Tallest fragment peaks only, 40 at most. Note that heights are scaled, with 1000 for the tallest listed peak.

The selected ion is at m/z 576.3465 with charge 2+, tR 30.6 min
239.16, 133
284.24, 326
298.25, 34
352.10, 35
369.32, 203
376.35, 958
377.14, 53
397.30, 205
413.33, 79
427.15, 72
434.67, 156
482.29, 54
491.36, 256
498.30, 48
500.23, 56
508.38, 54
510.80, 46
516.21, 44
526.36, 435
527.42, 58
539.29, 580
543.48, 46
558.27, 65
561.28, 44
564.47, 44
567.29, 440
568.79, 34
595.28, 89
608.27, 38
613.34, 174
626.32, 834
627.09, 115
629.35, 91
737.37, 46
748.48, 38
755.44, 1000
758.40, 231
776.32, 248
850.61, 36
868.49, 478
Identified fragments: y4 (755.44), y1 (376.35), y3 (626.32), y2 (539.29), y5 (868.49), prec-H2O(2+) (567.29), b5 (526.36), b3 (284.24), y6(2+) (491.36), b7 (776.32), b7-H2O (758.40), b4 (397.30), a4 or y4-H2O(2+) (369.32), b6 (613.34), y5(2+) (434.67), b6-H2O (595.28), b5 M+1 (527.42), b5-H2O (508.38), a5 (498.30), y4-H2O (737.37), a7 (748.48), y3-H2O (608.27), y5-H2O (850.61)
Peptide call: VAIIESYK[TMT6plex] [0.99]
Modifications: a TMT 6/10/11-plex tag on K8; Elemental formula: C51[13C]4H91N10[15N]O15; Mass error: -1.4 ppm; Backbone bonds with an ion: 6 of 7; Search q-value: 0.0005; From protein: Platelet glycoprotein 4 (Cd36, Q08857); Organism: Mus musculus; Order not shown by the fragments: V1-A2

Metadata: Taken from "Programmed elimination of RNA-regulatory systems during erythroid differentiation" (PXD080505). The study covers Homo sapiens and Mus musculus. Sample details: material: sorted blood reticulocytes; method: TMT multiplexed, SPS-MS3 with FAIMS; fraction: BPRP fraction 02. Digestion was done with trypsin. How were the ions fragmented? By CID. Low-resolution MS/MS; allow 0.5 m/z on fragment masses.